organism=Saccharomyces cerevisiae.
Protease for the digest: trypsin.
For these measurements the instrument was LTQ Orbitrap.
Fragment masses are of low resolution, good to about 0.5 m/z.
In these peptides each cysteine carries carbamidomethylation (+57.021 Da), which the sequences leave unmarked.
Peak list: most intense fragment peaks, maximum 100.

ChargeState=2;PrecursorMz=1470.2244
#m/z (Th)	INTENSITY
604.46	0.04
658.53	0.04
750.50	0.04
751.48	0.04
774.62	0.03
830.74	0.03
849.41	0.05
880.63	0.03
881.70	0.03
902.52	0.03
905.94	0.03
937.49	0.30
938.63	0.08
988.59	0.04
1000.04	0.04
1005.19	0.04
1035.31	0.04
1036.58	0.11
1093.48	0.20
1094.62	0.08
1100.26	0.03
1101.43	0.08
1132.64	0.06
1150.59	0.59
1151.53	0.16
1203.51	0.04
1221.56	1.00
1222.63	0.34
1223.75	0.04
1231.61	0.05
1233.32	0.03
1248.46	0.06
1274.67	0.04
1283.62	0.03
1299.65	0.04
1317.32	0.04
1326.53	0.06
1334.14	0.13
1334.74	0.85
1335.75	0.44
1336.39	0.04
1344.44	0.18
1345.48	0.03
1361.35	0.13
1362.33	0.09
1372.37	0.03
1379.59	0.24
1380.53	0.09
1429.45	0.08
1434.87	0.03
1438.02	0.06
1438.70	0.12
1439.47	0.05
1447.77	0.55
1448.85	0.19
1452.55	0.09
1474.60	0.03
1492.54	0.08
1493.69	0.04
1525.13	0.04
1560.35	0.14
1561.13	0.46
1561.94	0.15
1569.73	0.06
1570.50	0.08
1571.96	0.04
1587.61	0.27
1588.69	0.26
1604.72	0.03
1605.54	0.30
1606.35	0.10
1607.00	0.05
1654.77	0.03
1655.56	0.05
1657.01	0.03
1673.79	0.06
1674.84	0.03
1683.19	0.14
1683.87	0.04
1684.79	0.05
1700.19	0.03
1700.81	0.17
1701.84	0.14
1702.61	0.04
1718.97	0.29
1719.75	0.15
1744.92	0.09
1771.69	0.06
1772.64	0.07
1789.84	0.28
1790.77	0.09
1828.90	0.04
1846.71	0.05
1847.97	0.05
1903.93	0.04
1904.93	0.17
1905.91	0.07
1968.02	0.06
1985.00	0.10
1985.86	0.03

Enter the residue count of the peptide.
Residues: 29.

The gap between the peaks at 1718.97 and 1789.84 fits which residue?
The two peaks differ by 70.87; this matches alanine (A), residue mass 71.04.

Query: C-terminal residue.
Lysine, K.

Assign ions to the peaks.
604.46: y6 | 751.48: y7 | 849.41: b8 | 880.63: y8 | 902.52: b9-H2O | 937.49: y9 | 938.63: y9 isotope | 1035.31: b10 | 1036.58: y10 | 1093.48: y11 | 1094.62: y11 isotope | 1132.64: y12-H2O | 1150.59: y12 | 1151.53: y12 isotope | 1203.51: y13-H2O | 1221.56: y13 | 1222.63: y13 isotope | 1248.46: b12-H2O | 1334.74: y14 | 1335.75: y14 isotope | 1379.59: b13 | 1380.53: b13 isotope | 1447.77: y15 | 1448.85: y15 isotope | 1474.60: b14-H2O | 1492.54: b14 | 1493.69: b14 isotope | 1561.13: y16 | 1561.94: y16 isotope | 1587.61: b15-H2O | 1605.54: b15 | 1606.35: b15 isotope | 1657.01: y17-NH3 | 1700.81: b16-H2O | 1718.97: b16 | 1744.92: y18 | 1789.84: b17 | 1790.77: b17 isotope | 1828.90: b18-H2O | 1903.93: b19 | 1904.93: y19 | 1905.91: y19 isotope | 1985.00: b20-H2O

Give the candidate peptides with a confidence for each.
- NM(+15.99)ITGTSQADCAILIIAGGVGEFEAGISK (confidence 0.99)

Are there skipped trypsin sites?
Zero.

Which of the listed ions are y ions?
y6, y7, y8, y9, y10, y11, y12, y13, y14, y15, y16, y18 and y19.

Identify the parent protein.
Elongation factor 1-alpha (TEF1, P02994), residues 101 to 129.

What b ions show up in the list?
b8, b10, b13, b14, b15, b16, b17 and b19.